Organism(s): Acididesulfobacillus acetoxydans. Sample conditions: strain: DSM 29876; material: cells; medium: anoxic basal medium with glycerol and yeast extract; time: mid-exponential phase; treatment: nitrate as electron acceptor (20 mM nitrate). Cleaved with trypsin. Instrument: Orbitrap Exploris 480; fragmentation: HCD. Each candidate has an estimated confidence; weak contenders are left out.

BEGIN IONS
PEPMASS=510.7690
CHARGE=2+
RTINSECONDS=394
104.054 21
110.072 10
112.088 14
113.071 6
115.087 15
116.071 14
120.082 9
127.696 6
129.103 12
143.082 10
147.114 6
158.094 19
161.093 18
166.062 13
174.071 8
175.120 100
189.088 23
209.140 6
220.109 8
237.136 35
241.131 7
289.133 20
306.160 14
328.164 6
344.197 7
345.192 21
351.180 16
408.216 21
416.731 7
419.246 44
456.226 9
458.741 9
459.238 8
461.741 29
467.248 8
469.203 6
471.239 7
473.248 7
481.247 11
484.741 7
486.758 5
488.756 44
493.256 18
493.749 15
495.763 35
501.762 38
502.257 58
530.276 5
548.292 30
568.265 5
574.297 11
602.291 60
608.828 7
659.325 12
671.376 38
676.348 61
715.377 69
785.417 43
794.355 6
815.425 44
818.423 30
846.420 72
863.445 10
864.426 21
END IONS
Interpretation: STRQELMR
Match probability: 0.99
Calculated mass: 1019.5182 Da; Precursor error: +5.1 ppm; Matched intensity: 63%; Backbone bonds with an ion: 7 of 7; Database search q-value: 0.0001; Protein: Winged helix-turn-helix DNA-binding domain protein (DEACI_2114, A0A8S0XDA1); Protein positions: 78-85; Order taken from the database: none
Assigned peaks: 175.120 (y1) | 306.160 (y2) | 419.246 (y3) | 548.292 (y4) | 676.348 (y5) | 416.731 (y6 2+) | 467.248 (y7 2+) | 189.088 (b2) | 345.192 (b3) | 473.248 (b4) | 602.291 (b5) | 715.377 (b6) | 846.420 (b7) | 158.094 (y1-NH3) | 289.133 (y2-NH3) | 530.276 (y4-H2O) | 659.325 (y5-NH3) | 815.425 (y6-NH3) | 408.216 (y6-NH3 2+) | 458.741 (y7-NH3 2+) | 328.164 (b3-NH3) | 456.226 (b4-NH3) | 161.093 (a2) | 574.297 (a5) | 818.423 (a7) | 501.762 (precursor-H2O 2+) | 502.257 (precursor-NH3 2+) | 104.054 (immonium M) | 112.088 (immonium R-NH3)